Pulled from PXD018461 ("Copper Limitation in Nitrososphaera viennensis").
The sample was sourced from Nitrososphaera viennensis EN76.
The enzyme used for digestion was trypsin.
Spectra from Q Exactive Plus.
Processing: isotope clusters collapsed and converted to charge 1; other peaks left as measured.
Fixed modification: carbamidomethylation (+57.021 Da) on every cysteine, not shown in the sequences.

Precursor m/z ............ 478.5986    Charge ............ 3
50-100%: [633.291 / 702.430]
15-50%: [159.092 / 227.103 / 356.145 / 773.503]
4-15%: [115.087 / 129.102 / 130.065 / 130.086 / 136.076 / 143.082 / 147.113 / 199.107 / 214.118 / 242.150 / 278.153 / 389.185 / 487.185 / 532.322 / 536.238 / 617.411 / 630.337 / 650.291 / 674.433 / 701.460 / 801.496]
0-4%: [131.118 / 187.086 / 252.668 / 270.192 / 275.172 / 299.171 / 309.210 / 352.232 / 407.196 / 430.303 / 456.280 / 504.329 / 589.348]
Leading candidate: LRVYIGVPEEMK
Chance of being right: 99%
PTMs: none; Formula: C65H108N16O18S; Monoisotopic mass: 1432.7748 Da; Error: -0.6 ppm; Bond coverage: 8 of 11; Protein: Large ribosomal subunit protein uL13 (rpl13p, A0A060HEZ5); Observed mass: 1432.774 Da; Order not fixed by the main ion series: L1-R2, V3-Y4, I5-G6
Peaks accounted for:
y1	147.113
y2	278.153
y3	407.196
y4	536.238
y5	633.291
b2	270.192
b4	532.322
b6	702.430
b7	801.496
y1-H2O	129.102
y1-NH3	130.086
y3-H2O	389.185
b3-NH3	352.232
a4	504.329
a6	674.433
a7	773.503
internal-PE-CO	199.107
internal-PE	227.103
internal-PEE	356.145
internal-PEEM	487.185
immonium Y	136.076